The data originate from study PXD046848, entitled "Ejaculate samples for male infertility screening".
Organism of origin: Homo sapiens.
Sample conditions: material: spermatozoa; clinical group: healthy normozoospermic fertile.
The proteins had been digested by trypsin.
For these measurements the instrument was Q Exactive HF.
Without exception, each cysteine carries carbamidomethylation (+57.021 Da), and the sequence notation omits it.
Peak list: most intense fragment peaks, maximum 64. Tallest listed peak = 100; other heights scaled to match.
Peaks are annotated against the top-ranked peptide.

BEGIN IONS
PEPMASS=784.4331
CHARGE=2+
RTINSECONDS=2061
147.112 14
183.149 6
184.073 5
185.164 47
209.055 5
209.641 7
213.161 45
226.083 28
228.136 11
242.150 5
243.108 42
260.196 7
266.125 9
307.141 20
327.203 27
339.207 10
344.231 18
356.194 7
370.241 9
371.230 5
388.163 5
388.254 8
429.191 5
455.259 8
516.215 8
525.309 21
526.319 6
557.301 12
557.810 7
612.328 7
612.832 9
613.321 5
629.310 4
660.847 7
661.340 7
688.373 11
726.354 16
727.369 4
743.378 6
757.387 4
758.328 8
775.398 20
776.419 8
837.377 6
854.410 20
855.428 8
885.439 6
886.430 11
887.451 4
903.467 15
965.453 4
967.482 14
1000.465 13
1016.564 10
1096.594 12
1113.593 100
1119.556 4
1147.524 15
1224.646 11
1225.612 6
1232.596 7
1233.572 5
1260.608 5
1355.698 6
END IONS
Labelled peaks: 1113.59 [y9]; 185.16 [a2]; 213.16 [b2]; 243.11 [int NQ]; 327.20 [b3]; 525.31 [y4]; 775.40 [y6]; 726.35 [int PLQSYH]; 903.47 [y7]; 147.11 [y1]; 557.30 [y9++]; 1096.59 [y9-NH3]; 1224.65 [y10-NH3]; 886.43 [y7-NH3]; 688.37 [y5]; 1016.56 [y8]; 612.83 [y10-NH3++]; 266.13 [int HQ]; 370.24 [y3-H2O]; 455.26 [b4]; 776.42 [b7-NH3]; 516.22 [int QSYH]; 388.25 [y3]; 612.33 [y10-H2O++]; 260.20 [y2]; 1355.70 [y11]; 885.44 [y7-H2O]; 242.15 [int LQ]; 371.23 [y3-NH3]; 757.39 [y6-H2O]
Assignment: VLNQPLQSYHQLK
Confidence in the match: 99%
Modified residues: none | Molecular formula: C71H114N20O20 | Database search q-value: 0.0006 | Observed mass: 1566.852 Da | Order taken from the database: V1-L2